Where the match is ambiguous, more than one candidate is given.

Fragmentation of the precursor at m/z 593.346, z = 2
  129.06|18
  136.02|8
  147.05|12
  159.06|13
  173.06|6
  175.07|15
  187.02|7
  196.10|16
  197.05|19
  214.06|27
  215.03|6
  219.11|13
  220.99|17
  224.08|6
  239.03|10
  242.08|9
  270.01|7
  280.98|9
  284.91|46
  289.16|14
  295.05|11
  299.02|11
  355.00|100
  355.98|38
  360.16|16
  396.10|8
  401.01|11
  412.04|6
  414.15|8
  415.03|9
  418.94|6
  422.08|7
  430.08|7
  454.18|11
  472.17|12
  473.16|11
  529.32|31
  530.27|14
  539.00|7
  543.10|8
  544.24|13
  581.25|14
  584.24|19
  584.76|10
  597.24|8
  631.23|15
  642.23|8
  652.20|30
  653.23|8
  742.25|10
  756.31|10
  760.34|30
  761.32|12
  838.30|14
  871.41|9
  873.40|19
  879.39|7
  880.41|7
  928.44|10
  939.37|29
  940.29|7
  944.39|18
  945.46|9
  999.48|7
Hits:
  QIAIESALAAAK, probability 99%
Chemical formula: C52H92N14O17
Explained intensity: 37%
Bonds covered: 9 of 11
Protein match: 3'(2'),5'-bisphosphate nucleotidase (Tery_1792, Q114M3)
Protein's organism: Trichodesmium erythraeum
Measured neutral mass: 1184.677 Da
Residues the ladder does not order: A7-L8
Fragment annotation: 129.06: y1-H2O, 147.05: y1, 214.06: a2, 224.08: b2-H2O, 242.08: b2, 284.91: a3, 289.16: y3, 295.05: b3-H2O, 360.16: y4, 529.32: y11²⁺, 544.24: y6, 584.24: parent-H2O²⁺, 631.23: y7, 642.23: b6, 760.34: y8, 761.32: y8 13C, 873.40: y9, 879.39: b9-H2O, 880.41: b9-NH3, 944.39: y10, 945.46: y10 13C

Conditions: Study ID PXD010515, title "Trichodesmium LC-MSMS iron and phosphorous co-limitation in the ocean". Taxon: Trichodesmium erythraeum IMS101. Recorded for this sample: strain: IMS101. The digestion used trypsin. For these measurements the instrument was Orbitrap Fusion. Expect fragment mass errors of up to 0.5 m/z.